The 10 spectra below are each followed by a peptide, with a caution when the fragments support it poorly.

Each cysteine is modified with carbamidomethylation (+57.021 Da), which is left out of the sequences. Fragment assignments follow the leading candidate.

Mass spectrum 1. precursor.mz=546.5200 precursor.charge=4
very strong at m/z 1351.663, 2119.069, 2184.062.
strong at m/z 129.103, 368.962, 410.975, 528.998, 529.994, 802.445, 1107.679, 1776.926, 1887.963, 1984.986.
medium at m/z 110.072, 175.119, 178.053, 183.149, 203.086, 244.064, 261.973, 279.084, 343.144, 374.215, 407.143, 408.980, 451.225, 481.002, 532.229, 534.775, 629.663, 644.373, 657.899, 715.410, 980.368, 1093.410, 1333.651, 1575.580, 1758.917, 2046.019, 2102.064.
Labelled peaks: 110.072 is imm(H); 175.119 is y1; 279.084 is b2; 343.144 is b3-CH4SO; 407.143 is b3; 451.225 is y13^3; 534.775 is y10^2; 644.373 is y6; 715.410 is y7; 802.445 is y8; 1333.651 is y13-H2O; 1351.663 is y13; 1758.917 is y17-H2O; 1776.926 is y17; 1887.963 is y18-NH3
Proposed peptide: M[Oxidation]MQPSIKPADEHSAGDIIAR
P(correct): 0.45
Lower-ranked matches: MM[Oxidation]QPSIKPADEHSAGDIIAR [0.45]
Same sequence; the site is what is uncertain.

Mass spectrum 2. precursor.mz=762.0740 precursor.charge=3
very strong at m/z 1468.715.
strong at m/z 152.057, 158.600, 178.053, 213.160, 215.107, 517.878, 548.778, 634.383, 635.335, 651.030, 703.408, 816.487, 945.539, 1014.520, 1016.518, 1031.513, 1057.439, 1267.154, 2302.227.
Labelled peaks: 548.778 is b9^2; 651.030 is y17^3; 703.408 is y6; 816.487 is y7; 945.539 is y8; 1468.715 is b13
Proposed peptide: AFDHRLIDQATAEIVETAKR
P(correct): 0.60

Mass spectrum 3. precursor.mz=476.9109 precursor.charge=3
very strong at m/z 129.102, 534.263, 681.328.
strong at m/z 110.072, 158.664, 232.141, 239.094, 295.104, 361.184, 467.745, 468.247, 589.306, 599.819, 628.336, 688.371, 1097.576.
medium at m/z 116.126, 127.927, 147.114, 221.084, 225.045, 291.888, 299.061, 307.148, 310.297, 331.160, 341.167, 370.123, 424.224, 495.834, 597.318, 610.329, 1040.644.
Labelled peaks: 232.141 is y2; 341.167 is b6-H2O^2; 534.263 is y5; 599.819 is y11^2; 681.328 is b6-H2O; 1097.576 is y10
Proposed peptide: ETTPRNPVTNSGR
P(correct): 0.90
Modified residues: none

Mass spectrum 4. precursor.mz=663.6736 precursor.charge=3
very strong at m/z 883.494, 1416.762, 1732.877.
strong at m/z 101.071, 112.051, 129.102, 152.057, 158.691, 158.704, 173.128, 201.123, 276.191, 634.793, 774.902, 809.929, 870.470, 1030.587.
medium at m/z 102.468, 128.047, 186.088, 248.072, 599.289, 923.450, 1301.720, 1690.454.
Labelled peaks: 101.071 is a2; 809.929 is y15^2; 1030.587 is y9; 1301.720 is y12; 1416.762 is y13; 1732.877 is y16
Proposed peptide: AGQNAMDATVLEITKDGVR
P(correct): 0.90
Modified residues: none

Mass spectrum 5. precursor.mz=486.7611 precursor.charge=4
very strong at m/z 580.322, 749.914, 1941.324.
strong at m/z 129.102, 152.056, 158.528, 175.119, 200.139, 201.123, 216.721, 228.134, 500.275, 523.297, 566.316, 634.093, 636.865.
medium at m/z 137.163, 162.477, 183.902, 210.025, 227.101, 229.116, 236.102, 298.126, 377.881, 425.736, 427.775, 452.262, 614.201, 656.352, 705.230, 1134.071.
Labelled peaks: 175.119 is y1; 200.139 is a2; 228.134 is b2; 500.275 is y13^3; 523.297 is y9^2; 580.322 is y10^2; 636.865 is y11^2; 749.914 is y13^2
Proposed peptide: VQSMPEINDADKTVKLR
P(correct): 0.90
Modified residues: none

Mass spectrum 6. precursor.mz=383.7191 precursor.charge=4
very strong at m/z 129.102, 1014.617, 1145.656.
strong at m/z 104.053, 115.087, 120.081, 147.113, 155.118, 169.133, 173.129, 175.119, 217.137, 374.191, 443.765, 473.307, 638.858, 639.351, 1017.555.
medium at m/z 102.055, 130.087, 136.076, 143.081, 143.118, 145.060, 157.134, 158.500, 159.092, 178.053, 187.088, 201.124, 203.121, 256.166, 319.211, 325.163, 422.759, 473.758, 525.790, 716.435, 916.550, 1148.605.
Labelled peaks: 104.053 is imm(M); 115.087 is a2; 129.102 is y1-H2O; 130.087 is y1-NH3; 143.081 is b2; 147.113 is y1; 256.166 is b3; 422.759 is y7^2; 638.858 is y11^2; 1014.617 is y9; 1145.656 is y10
Proposed peptide: AALMMGINRGTLRK
P(correct): 0.90
Modified residues: none

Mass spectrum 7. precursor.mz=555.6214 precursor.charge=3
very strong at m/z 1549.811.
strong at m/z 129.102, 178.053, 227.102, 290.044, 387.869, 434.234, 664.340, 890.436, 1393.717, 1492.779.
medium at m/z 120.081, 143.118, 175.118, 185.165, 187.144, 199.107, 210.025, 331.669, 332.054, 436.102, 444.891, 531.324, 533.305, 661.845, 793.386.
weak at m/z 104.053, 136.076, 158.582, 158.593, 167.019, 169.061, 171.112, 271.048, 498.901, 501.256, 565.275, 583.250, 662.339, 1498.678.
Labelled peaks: 104.053 is imm(M); 120.081 is imm(F); 175.118 is y1; 331.669 is b6^2; 434.234 is y4; 501.256 is b9^2; 533.305 is y5; 565.275 is b5; 662.339 is b6; 664.340 is y6; 793.386 is y7; 890.436 is y8
Proposed peptide: FKSMAPLPEMVATSR
P(correct): 0.99
Modified residues: none

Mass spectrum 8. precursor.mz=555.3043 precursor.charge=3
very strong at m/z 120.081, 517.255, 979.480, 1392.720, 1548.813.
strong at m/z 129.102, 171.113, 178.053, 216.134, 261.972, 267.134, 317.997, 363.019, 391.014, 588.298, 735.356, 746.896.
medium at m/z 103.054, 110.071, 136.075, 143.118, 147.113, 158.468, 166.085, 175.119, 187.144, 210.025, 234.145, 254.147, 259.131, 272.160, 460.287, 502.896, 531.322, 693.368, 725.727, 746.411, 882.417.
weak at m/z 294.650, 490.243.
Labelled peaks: 120.081 is imm(F); 143.118 is a2; 171.113 is b2; 175.119 is y1; 216.134 is internal-SK; 254.147 is b3-H2O; 259.131 is y4^2; 272.160 is b3; 294.650 is y5^2; 490.243 is y8^2; 517.255 is y4; 735.356 is y6; 979.480 is y8
Proposed peptide: LGTVSKVPFFAPNMR
P(correct): 0.99
Modified residues: none

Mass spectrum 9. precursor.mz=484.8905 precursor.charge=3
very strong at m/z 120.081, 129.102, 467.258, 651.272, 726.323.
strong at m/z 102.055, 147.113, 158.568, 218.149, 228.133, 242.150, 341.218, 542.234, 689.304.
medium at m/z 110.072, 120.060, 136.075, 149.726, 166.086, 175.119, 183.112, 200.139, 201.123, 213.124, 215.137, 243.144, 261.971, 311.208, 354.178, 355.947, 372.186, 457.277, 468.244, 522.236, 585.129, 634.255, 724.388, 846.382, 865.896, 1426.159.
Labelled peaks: 102.055 is imm(E); 110.072 is imm(H); 120.081 is imm(F); 129.102 is y1-H2O; 147.113 is y1; 200.139 is y2-H2O; 201.123 is y2-NH3; 218.149 is y2; 522.236 is y5; 542.234 is b4; 634.255 is y6-NH3; 651.272 is y6; 689.304 is b5
Proposed peptide: HFEQFIESGCAK
P(correct): 0.99
Modified residues: only the fixed ones

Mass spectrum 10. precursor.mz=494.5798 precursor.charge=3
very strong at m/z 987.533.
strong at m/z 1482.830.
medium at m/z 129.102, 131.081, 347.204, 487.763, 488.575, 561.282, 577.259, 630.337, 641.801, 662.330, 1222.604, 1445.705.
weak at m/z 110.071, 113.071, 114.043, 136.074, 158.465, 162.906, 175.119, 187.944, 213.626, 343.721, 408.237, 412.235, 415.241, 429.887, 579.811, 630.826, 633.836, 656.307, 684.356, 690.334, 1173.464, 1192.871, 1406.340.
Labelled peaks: 131.081 is a2; 175.119 is y1; 347.204 is y3; 487.763 is y9^2; 488.575 is precursor-H2O^3; 561.282 is y10^2; 577.259 is y5; 662.330 is y12^2; 690.334 is y6; 1222.604 is y11
Proposed peptide: GTTTM[Oxidation]GVKLDDATR
P(correct): 0.99
Modified residues: oxidation on M5

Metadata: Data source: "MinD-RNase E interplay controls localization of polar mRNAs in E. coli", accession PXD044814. Origin (species): Escherichia coli. Proteolytic enzyme: trypsin. Source instrument: Q Exactive Plus. Fragment peaks have been charge-reduced to 1+ wherever their charge could be determined.